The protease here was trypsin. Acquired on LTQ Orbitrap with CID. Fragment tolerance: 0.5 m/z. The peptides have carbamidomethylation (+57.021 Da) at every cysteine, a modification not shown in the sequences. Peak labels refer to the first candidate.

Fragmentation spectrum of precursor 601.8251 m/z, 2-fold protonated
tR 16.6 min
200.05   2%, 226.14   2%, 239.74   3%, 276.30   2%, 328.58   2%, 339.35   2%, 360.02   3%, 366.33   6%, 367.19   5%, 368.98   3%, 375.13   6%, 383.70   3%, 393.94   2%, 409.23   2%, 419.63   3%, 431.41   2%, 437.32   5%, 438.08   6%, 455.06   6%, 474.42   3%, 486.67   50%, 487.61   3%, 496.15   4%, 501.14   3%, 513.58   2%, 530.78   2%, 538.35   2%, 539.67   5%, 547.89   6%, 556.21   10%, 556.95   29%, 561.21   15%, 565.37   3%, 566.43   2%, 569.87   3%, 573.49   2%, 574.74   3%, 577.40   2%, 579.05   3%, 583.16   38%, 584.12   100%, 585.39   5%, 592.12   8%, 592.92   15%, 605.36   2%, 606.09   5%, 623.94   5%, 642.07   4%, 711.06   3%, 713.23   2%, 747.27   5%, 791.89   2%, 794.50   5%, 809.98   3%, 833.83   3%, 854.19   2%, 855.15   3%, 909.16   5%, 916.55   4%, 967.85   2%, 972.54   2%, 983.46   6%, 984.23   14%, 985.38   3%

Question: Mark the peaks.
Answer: y3 +VTR = 375.13 | y5 +SV = 561.21 | y7 +SV = 747.27 | y9++ +PQ = 486.67 | p-H2O++ = 592.92

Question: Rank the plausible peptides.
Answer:
- ETPQSVSVVTR (99%)

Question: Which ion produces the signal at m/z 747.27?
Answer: The peak at m/z 747.27 is the ion y7, which here means the last 7 residues (SVSVVTR), charge 1+.

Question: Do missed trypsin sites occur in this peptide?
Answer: No missed cleavages.

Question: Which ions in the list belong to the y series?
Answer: y3, y5, y7 and y9.